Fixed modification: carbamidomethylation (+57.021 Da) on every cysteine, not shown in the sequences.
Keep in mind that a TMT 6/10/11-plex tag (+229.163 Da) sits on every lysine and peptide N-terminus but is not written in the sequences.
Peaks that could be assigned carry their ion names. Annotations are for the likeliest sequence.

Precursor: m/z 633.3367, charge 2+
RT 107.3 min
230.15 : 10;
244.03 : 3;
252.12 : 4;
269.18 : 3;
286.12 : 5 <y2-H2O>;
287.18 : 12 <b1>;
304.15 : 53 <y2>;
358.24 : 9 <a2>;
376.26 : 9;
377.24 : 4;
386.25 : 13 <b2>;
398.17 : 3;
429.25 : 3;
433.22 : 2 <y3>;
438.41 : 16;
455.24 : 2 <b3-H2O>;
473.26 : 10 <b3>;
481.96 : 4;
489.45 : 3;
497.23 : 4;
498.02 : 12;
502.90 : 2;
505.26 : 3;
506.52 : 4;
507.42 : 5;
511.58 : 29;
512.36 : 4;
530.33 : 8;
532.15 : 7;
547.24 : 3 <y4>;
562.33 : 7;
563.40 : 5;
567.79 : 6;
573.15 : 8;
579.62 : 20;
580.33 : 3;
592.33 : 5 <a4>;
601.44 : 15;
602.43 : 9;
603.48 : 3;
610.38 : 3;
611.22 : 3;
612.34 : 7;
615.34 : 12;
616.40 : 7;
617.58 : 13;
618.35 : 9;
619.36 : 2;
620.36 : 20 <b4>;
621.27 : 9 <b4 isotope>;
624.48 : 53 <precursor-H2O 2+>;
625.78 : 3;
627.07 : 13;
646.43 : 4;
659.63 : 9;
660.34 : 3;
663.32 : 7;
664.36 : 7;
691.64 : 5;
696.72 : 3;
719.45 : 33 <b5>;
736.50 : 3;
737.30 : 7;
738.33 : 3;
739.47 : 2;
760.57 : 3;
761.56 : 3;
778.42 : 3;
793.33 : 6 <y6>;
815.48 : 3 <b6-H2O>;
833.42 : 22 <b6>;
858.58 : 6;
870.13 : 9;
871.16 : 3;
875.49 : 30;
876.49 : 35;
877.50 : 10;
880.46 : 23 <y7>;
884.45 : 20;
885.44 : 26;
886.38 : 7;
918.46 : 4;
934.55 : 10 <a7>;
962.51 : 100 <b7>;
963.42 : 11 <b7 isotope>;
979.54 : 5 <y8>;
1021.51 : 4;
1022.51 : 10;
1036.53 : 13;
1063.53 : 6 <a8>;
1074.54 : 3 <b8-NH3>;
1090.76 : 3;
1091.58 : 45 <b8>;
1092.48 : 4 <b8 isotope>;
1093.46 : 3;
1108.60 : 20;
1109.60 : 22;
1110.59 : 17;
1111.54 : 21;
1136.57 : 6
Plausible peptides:
1. GVSFVNEER: 99%
Modifications: only the fixed ones
Formula: C52[13C]4H89N14[15N]O18
Calculated mass: 1264.6615 Da
Precursor mass error: -2.1 ppm
Share of listed intensity explained: 43%
Bonds covered: 8 of 8
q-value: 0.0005

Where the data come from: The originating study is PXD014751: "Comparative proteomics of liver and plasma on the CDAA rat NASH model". The sample analysed here came from Rattus norvegicus. Sample details: strain: Han Wistar (RjHan:WI); time: 12 weeks on diet; diet: CDAA and CSAA animals mixed in one TMT plex. For digestion, trypsin was used. Acquisition: CID on Orbitrap Fusion Lumos. Fragment masses are of low resolution, good to about 0.5 m/z.